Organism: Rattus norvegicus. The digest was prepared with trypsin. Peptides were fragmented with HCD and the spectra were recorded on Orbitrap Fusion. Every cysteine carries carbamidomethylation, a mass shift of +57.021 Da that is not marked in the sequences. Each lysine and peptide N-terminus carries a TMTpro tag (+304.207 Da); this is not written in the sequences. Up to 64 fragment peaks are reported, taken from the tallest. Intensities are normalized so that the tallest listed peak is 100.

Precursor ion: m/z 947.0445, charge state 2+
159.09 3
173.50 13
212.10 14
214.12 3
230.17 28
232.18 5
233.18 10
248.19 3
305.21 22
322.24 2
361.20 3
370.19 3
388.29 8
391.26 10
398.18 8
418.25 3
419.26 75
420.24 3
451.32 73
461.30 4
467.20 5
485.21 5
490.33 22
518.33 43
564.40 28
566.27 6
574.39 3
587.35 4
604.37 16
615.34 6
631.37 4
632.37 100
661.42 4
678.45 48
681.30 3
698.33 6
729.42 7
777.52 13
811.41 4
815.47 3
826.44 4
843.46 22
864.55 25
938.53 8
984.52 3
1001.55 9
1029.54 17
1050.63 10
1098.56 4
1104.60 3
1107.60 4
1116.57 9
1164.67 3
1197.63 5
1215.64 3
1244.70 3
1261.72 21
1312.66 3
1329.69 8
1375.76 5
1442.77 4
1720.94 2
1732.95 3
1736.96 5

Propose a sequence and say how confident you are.
NVNPNWSVNIK
P(correct): 99%

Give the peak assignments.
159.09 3 imm(W)
173.50 13 unknown
212.10 14 int(NP)
214.12 3 int(VN)
230.17 28 unknown
232.18 5 unknown
233.18 10 unknown
248.19 3 unknown
305.21 22 cleaved tag
322.24 2 unknown
361.20 3 unknown
370.19 3 unknown
388.29 8 unknown
391.26 10 a1+
398.18 8 int(PNW)
418.25 3 unknown
419.26 75 b1+
420.24 3 unknown
451.32 73 y1+
461.30 4 unknown
467.20 5 unknown
485.21 5 int(PNWS)
490.33 22 a2+
518.33 43 b2+
564.40 28 y2+
566.27 6 unknown
574.39 3 unknown
587.35 4 unknown
604.37 16 a3+
615.34 6 b3-NH3+
631.37 4 y8++
632.37 100 b3+
661.42 4 y3-NH3+
678.45 48 y3+
681.30 3 unknown
698.33 6 int(PNWSVN)
729.42 7 b4+
777.52 13 y4+
811.41 4 unknown
815.47 3 a5+
826.44 4 b5-NH3+
843.46 22 b5+
864.55 25 y5+
938.53 8 precursor-NH3++
984.52 3 unknown
1001.55 9 a6+
1029.54 17 b6+
1050.63 10 y6+
1098.56 4 b7-H2O+
1104.60 3 unknown
1107.60 4 unknown
1116.57 9 b7+
1164.67 3 y7+
1197.63 5 b8-H2O+
1215.64 3 b8+
1244.70 3 y8-NH3+
1261.72 21 y8+
1312.66 3 b9-NH3+
1329.69 8 b9+
1375.76 5 y9+
1442.77 4 b10+
1720.94 2 unknown
1732.95 3 unknown
1736.96 5 unknown

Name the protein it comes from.
Serine/threonine-protein kinase DCLK2 (Dclk2, Q5MPA9), residues 160 to 170.